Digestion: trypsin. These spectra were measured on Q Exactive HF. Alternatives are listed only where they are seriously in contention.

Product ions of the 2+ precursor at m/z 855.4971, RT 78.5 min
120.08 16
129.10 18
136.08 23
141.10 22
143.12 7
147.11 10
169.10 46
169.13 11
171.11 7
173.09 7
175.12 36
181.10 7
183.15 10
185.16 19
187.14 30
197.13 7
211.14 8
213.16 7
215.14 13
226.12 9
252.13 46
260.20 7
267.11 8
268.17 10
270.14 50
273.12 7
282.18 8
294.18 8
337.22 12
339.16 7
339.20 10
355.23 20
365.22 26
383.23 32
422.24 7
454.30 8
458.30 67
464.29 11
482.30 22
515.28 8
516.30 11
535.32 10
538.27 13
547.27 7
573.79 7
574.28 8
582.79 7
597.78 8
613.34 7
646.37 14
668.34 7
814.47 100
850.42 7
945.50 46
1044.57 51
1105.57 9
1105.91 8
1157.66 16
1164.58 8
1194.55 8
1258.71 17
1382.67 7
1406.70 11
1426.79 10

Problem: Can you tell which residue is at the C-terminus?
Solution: Lysine, symbol K.

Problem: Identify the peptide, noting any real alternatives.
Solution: LGIPATIVMPASTPTIK
Certainty: 99%

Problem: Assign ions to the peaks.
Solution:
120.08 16 unassigned
129.10 18 y1-H2O
136.08 23 unassigned
141.10 22 unassigned
143.12 7 a2
147.11 10 y1
169.10 46 unassigned
169.13 11 unassigned
171.11 7 b2
173.09 7 unassigned
175.12 36 unassigned
181.10 7 unassigned
183.15 10 unassigned
185.16 19 unassigned
187.14 30 unassigned
197.13 7 unassigned
211.14 8 unassigned
213.16 7 unassigned
215.14 13 unassigned
226.12 9 unassigned
252.13 46 internal PAT-H2O
260.20 7 y2
267.11 8 unassigned
268.17 10 internal GIP
270.14 50 internal PAT
273.12 7 unassigned
282.18 8 internal IPA
294.18 8 unassigned
337.22 12 unassigned
339.16 7 unassigned
339.20 10 internal GIPA
355.23 20 unassigned
365.22 26 unassigned
383.23 32 internal IPAT
422.24 7 unassigned
454.30 8 unassigned
458.30 67 y4
464.29 11 unassigned
482.30 22 unassigned
515.28 8 unassigned
516.30 11 unassigned
535.32 10 b6-H2O
538.27 13 unassigned
547.27 7 unassigned
573.79 7 unassigned
574.28 8 unassigned
582.79 7 unassigned
597.78 8 unassigned
613.34 7 internal PATIVM
646.37 14 y6
668.34 7 unassigned
814.47 100 y8
850.42 7 unassigned
945.50 46 y9
1044.57 51 y10
1105.57 9 unassigned
1105.91 8 unassigned
1157.66 16 y11
1164.58 8 unassigned
1194.55 8 unassigned
1258.71 17 y12
1382.67 7 unassigned
1406.70 11 unassigned
1426.79 10 y14

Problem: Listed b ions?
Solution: b2.

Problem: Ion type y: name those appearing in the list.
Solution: y1, y2, y4, y6, y8, y9, y10, y11, y12 and y14.

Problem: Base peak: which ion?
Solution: Ion y8 is the peak at m/z 814.47: the last 8 residues (PASTPTIK), charge 1+.